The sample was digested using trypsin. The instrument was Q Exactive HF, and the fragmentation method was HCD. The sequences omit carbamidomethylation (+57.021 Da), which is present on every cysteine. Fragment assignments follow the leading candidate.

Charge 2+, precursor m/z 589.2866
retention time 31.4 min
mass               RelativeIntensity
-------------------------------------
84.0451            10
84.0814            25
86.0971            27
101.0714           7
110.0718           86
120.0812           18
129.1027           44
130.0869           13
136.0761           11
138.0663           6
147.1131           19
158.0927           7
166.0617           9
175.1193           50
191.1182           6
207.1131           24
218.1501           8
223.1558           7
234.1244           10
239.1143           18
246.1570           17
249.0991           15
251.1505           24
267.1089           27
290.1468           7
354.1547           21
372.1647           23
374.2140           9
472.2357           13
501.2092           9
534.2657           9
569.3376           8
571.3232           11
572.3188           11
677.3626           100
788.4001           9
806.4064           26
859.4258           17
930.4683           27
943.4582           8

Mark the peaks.
175.1193 (y1 +R), 677.3626 (y5), 806.4064 (y6 +E), 943.4582 (y7 +H), 472.2357 (y7++), 372.1647 (b3 +SFH), 501.2092 (b4 +E), 158.0927 (y1-NH3), 788.4001 (y6-H2O), 354.1547 (b3-H2O), 207.1131 (a2), 239.1143 (internal-HE-CO), 249.0991 (internal-HE-H2O), 267.1089 (internal-HE), 84.0451 (imm. E-H2O), 86.0971 (imm. L/I), 110.0718 (imm. H), 120.0812 (imm. F), 136.0761 (imm. Y)

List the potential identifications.
1. SFHEPYLER [almost certain]